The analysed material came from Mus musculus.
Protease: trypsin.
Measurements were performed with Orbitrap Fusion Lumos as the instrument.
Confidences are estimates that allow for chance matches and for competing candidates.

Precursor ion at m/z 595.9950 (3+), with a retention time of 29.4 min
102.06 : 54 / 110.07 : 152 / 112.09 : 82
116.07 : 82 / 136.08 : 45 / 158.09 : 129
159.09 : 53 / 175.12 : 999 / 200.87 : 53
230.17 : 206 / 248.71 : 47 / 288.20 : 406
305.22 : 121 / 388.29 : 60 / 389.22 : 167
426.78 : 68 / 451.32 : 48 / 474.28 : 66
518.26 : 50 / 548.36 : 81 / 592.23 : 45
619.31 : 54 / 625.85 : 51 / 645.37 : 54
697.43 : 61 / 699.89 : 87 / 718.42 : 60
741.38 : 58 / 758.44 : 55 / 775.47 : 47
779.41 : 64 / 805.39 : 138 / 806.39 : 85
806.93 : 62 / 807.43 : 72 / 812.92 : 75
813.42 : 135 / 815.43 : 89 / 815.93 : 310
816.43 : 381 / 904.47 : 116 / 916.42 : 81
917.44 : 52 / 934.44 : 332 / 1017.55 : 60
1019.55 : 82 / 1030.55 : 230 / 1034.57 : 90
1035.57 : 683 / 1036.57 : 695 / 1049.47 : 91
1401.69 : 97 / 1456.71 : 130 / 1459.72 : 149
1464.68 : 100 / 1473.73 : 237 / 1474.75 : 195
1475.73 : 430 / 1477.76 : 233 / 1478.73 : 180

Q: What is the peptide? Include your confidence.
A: {"[TMTpro]-K[TMTpro]DEWTEVDR": "firm, 99%"}

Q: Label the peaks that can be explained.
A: 102.06 = E immonium, 112.09 = R-NH3 immonium, 158.09 = y(1)-NH3, 159.09 = W immonium, 175.12 = y(1), 305.22 = cleaved tag, 389.22 = y(3), 426.78 = b(2)^2, 518.26 = y(4), 619.31 = y(5), 625.85 = b(5)-H2O^2, 805.39 = y(6), 916.42 = y(7)-H2O, 934.44 = y(7), 1049.47 = y(8)

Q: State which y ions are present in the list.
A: y1, y3, y4, y5, y6, y7 and y8.

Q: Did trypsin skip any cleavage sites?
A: The sequence shows 1: after K1.